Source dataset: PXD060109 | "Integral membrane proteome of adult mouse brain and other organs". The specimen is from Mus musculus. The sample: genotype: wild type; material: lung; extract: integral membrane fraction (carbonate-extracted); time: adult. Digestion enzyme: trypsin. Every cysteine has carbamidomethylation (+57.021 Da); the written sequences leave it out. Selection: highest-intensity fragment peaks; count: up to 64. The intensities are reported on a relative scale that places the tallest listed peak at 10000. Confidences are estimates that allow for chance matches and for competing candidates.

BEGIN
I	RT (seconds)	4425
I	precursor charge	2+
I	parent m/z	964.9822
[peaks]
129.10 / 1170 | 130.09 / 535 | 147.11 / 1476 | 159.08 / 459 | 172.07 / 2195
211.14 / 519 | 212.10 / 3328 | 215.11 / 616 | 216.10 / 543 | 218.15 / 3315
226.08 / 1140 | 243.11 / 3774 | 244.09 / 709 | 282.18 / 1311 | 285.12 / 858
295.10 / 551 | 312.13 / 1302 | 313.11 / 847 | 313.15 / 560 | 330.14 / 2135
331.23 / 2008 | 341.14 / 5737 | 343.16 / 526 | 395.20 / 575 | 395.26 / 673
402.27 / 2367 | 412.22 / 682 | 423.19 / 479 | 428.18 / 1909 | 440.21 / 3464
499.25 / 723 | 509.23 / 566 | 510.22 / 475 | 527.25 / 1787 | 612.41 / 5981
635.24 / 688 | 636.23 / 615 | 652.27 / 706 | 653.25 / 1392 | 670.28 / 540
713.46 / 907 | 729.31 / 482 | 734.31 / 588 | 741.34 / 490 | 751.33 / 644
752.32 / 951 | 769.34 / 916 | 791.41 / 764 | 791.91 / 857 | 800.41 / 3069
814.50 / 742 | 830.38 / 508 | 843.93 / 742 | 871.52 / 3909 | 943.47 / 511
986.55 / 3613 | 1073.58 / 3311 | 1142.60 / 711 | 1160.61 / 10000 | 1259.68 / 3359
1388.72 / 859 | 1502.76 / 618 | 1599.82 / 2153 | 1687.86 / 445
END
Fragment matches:
1160.61 → y12
612.41 → y6
341.14 → int PNE
871.52 → y9
243.11 → b3
986.55 → y10
440.21 → int PNEV
1259.68 → y13
212.10 → int PN
218.15 → y2
1073.58 → y11
800.41 → y16++
402.27 → y4
172.07 → b2
1599.82 → y16
330.14 → b4
331.23 → y3
428.18 → int SPNE
527.25 → int PNEVS
147.11 → y1
653.25 → b7-NH3
282.18 → int PLA
312.13 → b4-H2O
129.10 → y1-H2O
226.08 → b3-NH3
752.32 → b8-NH3
769.34 → b8
713.46 → y7
1388.72 → y14
791.91 → y16-NH3++
313.11 → b4-NH3
791.41 → y16-H2O++
843.93 → y17++
814.50 → y8
1142.60 → y12-H2O
652.27 → b7-H2O
395.26 → int PLAI
751.33 → b8-H2O
1502.76 → y15
215.11 → a3
313.15 → int GASP
216.10 → int GAS
670.28 → b7
130.09 → y1-NH3
343.16 → int NEV
211.14 → int PL
159.08 → int AS
Suggested sequence: NGASPNEVSSN(deam)GTTPLAIAK (prob. 0.99)
Theoretical neutral mass: 1927.9487 Da
Precursor mass error: +0.6 ppm
Explained intensity: 90%
Bonds covered: 17 of 19
Protein match: Ankyrin-1 (Ank1, Q02357)
Protein positions: 752-771
Measured neutral mass: 1927.950 Da
Residues whose order the peaks leave open: N1-G2, P15-L16